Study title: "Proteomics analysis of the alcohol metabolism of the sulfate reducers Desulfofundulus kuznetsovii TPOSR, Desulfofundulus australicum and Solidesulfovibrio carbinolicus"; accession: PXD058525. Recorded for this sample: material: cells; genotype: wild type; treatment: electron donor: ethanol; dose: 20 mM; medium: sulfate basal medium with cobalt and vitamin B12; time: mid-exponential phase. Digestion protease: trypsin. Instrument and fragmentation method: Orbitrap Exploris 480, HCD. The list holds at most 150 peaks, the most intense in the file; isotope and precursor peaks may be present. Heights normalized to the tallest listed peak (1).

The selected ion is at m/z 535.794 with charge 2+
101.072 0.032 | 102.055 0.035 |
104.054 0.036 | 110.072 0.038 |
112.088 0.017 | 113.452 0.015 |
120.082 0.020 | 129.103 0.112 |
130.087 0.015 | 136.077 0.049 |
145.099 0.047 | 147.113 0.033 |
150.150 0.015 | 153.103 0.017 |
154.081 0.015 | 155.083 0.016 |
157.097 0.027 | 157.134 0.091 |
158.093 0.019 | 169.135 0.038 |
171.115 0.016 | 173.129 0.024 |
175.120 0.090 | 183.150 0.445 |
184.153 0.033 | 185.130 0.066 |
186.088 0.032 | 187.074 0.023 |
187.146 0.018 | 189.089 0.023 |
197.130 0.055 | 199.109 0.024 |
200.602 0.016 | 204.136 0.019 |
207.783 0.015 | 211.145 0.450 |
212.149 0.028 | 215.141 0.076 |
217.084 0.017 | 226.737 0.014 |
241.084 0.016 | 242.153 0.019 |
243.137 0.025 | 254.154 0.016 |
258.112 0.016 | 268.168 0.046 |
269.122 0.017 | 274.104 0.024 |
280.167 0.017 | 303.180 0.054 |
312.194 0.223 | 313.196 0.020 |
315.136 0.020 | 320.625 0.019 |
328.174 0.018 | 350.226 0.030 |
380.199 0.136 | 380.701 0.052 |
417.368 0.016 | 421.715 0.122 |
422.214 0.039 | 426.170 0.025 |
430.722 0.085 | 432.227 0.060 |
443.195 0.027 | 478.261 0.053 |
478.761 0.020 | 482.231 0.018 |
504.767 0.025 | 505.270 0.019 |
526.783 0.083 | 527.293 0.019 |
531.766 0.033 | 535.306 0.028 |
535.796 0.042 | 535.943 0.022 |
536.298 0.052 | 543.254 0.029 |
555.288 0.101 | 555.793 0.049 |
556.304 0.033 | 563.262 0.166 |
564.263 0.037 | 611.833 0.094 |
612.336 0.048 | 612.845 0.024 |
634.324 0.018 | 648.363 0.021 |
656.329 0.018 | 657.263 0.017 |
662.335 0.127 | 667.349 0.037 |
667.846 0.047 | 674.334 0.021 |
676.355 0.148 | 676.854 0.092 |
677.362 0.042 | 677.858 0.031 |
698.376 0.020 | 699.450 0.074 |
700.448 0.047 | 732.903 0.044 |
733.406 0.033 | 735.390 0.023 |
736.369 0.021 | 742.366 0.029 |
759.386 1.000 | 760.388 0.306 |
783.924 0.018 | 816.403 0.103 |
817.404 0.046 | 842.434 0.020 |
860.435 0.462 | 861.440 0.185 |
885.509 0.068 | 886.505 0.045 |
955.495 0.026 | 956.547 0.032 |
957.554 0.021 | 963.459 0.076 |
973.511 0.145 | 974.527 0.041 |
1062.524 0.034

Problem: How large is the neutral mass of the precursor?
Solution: Multiplying (m/z − 1.00728) by 2 gives a neutral mass of 1069.573 Da.

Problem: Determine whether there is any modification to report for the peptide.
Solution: No, nothing to report.

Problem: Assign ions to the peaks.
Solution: y1+ at 175.120; y3+ at 303.180; y4+ at 432.227; y5+ at 563.262; y6+ at 662.335; y7+ at 759.386; y7++ at 380.199; y8+ at 860.435; y8++ at 430.722; y9+ at 973.511; b2+ at 211.145; b3+ at 312.194; y1-NH3+ at 158.093; y7-NH3+ at 742.366; y8-H2O+ at 842.434; y8-H2O++ at 421.715; y9-H2O++ at 478.261; a2+ at 183.150; p-H2O++ at 526.783; PV-CO internal at 169.135; TP-CO internal at 171.115; LT-CO internal at 187.146; PV internal at 197.130; TP internal at 199.109; LT internal at 215.141; EAG internal at 258.112; PVM internal at 328.174; immonium E at 102.055; immonium M at 104.054; immonium R-NH3 at 112.088; a2+ isotope at 184.153; b2+ isotope at 212.149; b3+ isotope at 313.196; y7++ isotope at 380.701; y8-H2O++ isotope at 422.214; y9-H2O++ isotope at 478.761; y5+ isotope at 564.263; y7+ isotope at 760.388; y8+ isotope at 861.440

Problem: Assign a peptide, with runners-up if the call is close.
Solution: PLTPVMEAGR
Probability correct: 90%

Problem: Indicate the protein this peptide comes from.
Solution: Disulfide bond formation protein DsbA (C3Y92_11115, A0A4P6HKT8, Solidesulfovibrio carbinolicus), residues 78 to 87.

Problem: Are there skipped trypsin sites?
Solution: Zero missed sites.